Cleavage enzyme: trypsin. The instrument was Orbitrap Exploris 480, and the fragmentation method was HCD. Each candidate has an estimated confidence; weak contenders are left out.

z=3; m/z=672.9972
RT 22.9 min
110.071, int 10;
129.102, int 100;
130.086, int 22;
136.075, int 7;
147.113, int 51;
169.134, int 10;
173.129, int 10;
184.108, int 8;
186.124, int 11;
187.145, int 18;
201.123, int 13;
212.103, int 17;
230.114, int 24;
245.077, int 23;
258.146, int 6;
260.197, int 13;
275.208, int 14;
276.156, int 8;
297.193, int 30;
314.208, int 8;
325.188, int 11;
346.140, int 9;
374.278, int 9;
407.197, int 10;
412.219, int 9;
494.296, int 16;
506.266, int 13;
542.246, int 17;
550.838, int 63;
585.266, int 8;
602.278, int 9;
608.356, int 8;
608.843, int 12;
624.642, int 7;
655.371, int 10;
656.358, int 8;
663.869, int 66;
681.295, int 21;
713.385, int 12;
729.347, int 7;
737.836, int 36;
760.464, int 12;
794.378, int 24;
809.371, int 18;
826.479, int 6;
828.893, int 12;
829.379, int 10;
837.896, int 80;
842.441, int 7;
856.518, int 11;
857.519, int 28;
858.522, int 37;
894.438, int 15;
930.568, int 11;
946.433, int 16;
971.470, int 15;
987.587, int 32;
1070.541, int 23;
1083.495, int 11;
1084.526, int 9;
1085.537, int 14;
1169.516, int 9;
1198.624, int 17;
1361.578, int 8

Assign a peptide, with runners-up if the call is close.
1. AGTISIIYDHHSTDVMEK - very strong

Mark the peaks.
immonium H (110.07), y1-H2O (129.10), y1-NH3 (130.09), immonium Y (136.08), y1 (147.11), b3-H2O (212.10), b3 (230.11), y2-H2O (258.15), y2 (276.16), internal ISI (314.21), b4-H2O (325.19), y3 (407.20), b5-H2O (412.22), y4 (506.27), y9(2+) (542.25), y11(2+) (681.30), y12(2+) (737.84), y13(2+) (794.38), y7 (809.37), y14-H2O(2+) (828.89), y14-NH3(2+) (829.38), y14(2+) (837.90), y15(2+) (894.44), y8 (946.43), y9 (1083.50), y11 (1361.58)

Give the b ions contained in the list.
b3.

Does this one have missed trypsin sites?
There are none.

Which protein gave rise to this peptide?
Putative nickel-responsive regulator (MMP0020, Q6M197, Methanococcus maripaludis), residues 57 to 74.